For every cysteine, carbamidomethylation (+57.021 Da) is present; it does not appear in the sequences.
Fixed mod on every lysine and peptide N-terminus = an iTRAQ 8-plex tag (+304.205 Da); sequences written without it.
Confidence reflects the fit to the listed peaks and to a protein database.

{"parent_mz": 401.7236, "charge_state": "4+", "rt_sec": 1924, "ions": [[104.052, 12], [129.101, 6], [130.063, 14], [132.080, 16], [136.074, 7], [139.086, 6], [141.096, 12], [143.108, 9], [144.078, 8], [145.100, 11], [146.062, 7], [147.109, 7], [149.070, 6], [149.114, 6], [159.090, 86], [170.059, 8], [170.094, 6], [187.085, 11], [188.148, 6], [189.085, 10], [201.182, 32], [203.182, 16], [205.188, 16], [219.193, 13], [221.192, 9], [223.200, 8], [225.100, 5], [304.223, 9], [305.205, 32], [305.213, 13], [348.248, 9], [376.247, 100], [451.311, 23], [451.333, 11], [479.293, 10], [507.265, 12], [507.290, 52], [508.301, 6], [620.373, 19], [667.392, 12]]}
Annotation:
451.311 → y1
667.392 → y3
376.247 → b1
507.290 → b2
620.373 → b3
348.248 → a1
479.293 → a2
104.052 → Imm-M
159.090 → Imm-W
305.213 → whole tag
Proposed sequence: AMLWMSEK
Probability correct: 99%
Other candidates: -
Molecular formula: C58[13C]14H118N16[15N]2O18S2
Explained intensity: 51%
Cleavages seen: 5 of 7
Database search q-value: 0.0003
Protein: ATP-dependent 6-phosphofructokinase (PFKL, A0ABI7XWV2)
Location: 719-726
Observed mass: 1602.865 Da

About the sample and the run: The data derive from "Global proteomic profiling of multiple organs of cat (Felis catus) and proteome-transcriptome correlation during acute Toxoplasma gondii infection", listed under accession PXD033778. The sample comes from Felis catus. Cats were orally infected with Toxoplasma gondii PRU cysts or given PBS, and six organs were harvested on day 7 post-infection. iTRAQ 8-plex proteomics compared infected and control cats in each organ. Recorded for this sample: time: 7 days post-infection. Digestion protease: trypsin. What were the spectra measured on? TripleTOF 5600.